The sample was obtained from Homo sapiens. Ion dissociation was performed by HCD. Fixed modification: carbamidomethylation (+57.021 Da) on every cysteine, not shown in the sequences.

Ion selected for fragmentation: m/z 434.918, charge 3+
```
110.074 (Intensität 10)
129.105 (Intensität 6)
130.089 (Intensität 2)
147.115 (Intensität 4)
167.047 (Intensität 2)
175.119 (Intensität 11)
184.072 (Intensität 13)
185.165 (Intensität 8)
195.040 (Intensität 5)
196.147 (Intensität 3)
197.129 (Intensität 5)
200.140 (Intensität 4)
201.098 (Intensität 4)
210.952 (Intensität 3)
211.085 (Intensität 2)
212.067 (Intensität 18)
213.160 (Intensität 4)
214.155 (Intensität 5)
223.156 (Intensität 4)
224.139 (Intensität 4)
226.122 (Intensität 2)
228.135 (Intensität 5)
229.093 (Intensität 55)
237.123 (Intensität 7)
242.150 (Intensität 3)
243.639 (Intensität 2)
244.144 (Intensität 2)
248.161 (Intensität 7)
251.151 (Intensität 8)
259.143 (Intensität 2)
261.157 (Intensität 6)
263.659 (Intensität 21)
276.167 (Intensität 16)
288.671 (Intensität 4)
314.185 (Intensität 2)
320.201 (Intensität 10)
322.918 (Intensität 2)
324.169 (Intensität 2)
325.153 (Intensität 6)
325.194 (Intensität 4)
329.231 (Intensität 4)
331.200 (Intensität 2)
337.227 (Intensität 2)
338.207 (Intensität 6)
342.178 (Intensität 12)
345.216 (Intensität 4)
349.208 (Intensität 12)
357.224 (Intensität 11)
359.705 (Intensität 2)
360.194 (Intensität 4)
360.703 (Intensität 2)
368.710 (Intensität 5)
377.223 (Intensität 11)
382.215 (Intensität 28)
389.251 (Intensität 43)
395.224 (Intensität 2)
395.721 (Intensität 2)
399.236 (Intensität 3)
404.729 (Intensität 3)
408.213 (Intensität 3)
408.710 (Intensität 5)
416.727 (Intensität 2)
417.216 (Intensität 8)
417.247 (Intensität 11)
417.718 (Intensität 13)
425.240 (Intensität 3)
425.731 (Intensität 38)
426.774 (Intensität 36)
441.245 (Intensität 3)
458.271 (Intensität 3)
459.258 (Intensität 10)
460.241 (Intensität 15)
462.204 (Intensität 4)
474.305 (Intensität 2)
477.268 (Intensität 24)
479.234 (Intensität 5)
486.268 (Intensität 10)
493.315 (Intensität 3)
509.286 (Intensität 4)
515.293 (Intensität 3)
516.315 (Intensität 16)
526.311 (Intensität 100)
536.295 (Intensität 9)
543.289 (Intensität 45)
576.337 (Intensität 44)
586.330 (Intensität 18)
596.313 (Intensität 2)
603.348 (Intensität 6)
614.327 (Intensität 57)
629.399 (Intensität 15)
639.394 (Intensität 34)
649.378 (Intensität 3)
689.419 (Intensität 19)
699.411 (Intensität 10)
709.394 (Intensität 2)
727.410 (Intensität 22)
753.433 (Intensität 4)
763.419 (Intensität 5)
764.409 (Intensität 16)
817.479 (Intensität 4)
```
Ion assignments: 147.12 y1 +K, 248.16 y2 +T, 349.21 y3 +T, 477.27 y4 +Q, 576.34 y5 +V, 288.67 y5++, 689.42 y6 +L, 345.22 y6++, 817.48 y8 +GA, 244.14 b2 +RS, 357.22 b3 +L, 486.27 b4 +E, 243.64 b4++, 543.29 b5 +G, 614.33 b6 +A, 727.41 b7 +L, 130.09 y1-NH3, 331.20 y3-H2O, 459.26 y4-H2O, 460.24 y4-NH3, 596.31 b6-H2O, 709.39 b7-H2O, 329.23 a3, 458.27 a4, 515.29 a5, 586.33 a6, 699.41 a7, 242.15 int GAL
First choice: RSLEGALVQTTK
Posterior probability: 99%
Elemental formula: C55H99N17O19
Theoretical neutral mass: 1301.7303 Da
Explained intensity: 32%
Precursor neutral mass: 1301.732 Da